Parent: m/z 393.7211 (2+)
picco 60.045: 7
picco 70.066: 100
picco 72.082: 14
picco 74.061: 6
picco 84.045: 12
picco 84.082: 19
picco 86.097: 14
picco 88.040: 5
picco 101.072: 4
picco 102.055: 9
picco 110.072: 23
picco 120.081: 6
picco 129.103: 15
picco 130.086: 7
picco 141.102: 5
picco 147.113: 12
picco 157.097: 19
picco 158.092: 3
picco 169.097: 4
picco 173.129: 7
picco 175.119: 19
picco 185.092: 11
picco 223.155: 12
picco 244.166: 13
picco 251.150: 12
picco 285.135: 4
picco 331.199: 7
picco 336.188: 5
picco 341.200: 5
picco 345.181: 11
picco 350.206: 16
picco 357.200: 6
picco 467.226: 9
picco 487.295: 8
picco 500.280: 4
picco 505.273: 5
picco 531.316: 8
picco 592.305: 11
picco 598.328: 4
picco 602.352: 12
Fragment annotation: a1 (60.045) | imm(P) (70.066) | imm(V) (72.082) | imm(T) (74.061) | imm(K-NH3) (84.082) | y1-H2O (129.103) | y1-NH3 (130.086) | int. PA-CO (141.102) | y1 (147.113) | a2 (157.097) | int. PA (169.097) | b2 (185.092) | y2 (244.166) | y3 (331.199) | y7-H2O++ (341.200) | y7++ (350.206) | y5 (531.316) | y6 (602.352)
Peptide call: SPATVSPK
Conf.: 99%
Mods: none
Elemental formula: C34H59N9O12
Calculated monoisotopic mass: 785.4283 Da
Bonds covered: 6 of 7
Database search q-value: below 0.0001
Order taken from the database: T4-V5

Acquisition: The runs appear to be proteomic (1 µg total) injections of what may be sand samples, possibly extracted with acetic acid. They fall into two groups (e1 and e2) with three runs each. The digest was prepared with trypsin. Fragmentation by HCD.